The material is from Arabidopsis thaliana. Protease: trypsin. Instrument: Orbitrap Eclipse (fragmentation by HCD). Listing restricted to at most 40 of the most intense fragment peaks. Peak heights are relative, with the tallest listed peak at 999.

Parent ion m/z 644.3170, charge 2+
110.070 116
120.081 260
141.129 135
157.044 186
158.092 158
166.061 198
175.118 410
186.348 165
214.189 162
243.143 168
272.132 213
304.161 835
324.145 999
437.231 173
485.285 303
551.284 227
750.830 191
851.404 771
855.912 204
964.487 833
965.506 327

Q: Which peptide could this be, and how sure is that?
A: WHIFWVDER, 99%

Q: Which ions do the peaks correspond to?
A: b2+ at 324.145; y2+ at 304.161; y7+ at 964.487; y6+ at 851.404; y1+ at 175.118; Imm-F at 120.081; b3+ at 437.231; y1-NH3+ at 158.092; Imm-H at 110.070